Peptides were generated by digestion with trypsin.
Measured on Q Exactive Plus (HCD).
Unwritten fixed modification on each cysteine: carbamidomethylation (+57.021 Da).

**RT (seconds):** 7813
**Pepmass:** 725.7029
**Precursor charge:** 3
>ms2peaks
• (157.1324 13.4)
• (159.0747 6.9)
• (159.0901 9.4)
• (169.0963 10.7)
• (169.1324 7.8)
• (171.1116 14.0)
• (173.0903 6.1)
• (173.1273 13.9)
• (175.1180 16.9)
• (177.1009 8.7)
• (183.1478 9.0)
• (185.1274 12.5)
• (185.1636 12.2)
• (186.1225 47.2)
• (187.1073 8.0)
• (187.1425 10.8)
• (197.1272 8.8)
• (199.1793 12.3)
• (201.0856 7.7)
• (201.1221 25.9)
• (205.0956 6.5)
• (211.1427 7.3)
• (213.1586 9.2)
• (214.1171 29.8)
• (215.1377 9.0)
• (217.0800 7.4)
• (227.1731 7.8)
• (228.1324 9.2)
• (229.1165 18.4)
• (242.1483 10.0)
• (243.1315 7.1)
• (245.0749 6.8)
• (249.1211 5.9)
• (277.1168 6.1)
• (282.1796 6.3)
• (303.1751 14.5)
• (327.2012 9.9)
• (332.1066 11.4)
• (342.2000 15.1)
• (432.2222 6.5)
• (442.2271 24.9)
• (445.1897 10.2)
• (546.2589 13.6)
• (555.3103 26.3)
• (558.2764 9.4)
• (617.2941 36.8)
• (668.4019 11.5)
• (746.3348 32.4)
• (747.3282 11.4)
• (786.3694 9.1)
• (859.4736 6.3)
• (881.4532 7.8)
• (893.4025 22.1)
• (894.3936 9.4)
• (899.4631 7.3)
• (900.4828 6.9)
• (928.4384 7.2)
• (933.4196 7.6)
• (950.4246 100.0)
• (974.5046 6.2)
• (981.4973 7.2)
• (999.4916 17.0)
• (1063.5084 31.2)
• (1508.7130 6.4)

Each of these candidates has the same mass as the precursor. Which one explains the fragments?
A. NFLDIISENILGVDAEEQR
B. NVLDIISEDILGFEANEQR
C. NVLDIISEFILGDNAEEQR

Answer: B

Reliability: 99%
Identified fragments:
m/z 171.1116: int(LG)
m/z 173.0903: int(EA-CO)
m/z 173.1273: int(IS-CO)
m/z 175.1180: y1
m/z 177.1009: int(GF-CO)
m/z 185.1636: int(VL-CO)
m/z 186.1225: a2
m/z 199.1793: int(II-CO)
m/z 201.0856: int(EA)
m/z 201.1221: int(IS)
m/z 205.0956: int(GF)
m/z 213.1586: int(VL)
m/z 214.1171: b2
m/z 217.0800: int(SE)
m/z 227.1731: int(II)
m/z 229.1165: int(LD)
m/z 245.0749: int(ED)
m/z 249.1211: int(FE-CO)
m/z 277.1168: int(FE)
m/z 303.1751: y2
m/z 327.2012: b3
m/z 332.1066: int(SED)
m/z 342.2000: int(LDI)
m/z 432.2222: y3
m/z 442.2271: b4
m/z 445.1897: int(ISED)
m/z 546.2589: y4
m/z 555.3103: b5
m/z 617.2941: y5
m/z 746.3348: y6
m/z 893.4025: y7
m/z 950.4246: y8
m/z 981.4973: y17 2+
m/z 999.4916: b9
m/z 1063.5084: y9